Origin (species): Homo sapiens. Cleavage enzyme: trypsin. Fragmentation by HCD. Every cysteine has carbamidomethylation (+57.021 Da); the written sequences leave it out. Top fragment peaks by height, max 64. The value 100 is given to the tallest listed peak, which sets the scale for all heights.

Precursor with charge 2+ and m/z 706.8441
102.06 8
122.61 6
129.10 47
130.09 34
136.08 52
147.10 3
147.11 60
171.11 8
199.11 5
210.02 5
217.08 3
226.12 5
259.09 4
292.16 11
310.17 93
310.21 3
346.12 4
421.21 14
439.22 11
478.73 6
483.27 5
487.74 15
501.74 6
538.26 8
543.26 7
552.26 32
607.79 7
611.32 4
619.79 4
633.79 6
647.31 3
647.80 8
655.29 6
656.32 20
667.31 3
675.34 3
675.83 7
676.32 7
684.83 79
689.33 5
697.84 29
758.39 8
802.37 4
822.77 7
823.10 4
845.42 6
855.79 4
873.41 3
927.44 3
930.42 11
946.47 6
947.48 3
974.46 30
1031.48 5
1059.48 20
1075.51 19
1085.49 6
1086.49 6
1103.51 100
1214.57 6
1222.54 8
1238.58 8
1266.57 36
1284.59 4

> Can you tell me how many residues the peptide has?
Residue count: 13.

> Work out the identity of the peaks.
102.06 [imm. E]; 129.10 [y1-18]; 130.09 [y1-17]; 136.08 [imm. Y]; 147.11 [y1]; 171.11 [a2]; 199.11 [b2]; 217.08 [internal SE]; 226.12 [internal PGA]; 259.09 [internal EE]; 292.16 [y2-18]; 310.17 [y2]; 346.12 [internal SEE]; 421.21 [y3-18]; 439.22 [y3]; 478.73 [b10-18(2+)]; 483.27 [b5]; 487.74 [b10(2+)]; 543.26 [b11-18(2+)]; 552.26 [b11(2+)]; 607.79 [y11(2+)]; 611.32 [b7]; 633.79 [b12(2+)]; 647.31 [y12-18(2+)]; 647.80 [y12-17(2+)]; 655.29 [y5]; 656.32 [y12(2+)]; 697.84 [parent-18(2+)]; 758.39 [b8]; 802.37 [y6]; 845.42 [b9]; 930.42 [y8]; 946.47 [a10]; 974.46 [b10]; 1075.51 [a11]; 1085.49 [b11-18]; 1086.49 [b11-17]; 1103.51 [b11]; 1214.57 [y11]; 1238.58 [a12]; 1266.57 [b12]

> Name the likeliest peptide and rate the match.
TPGARGAFSEEYK
Assignment confidence: firm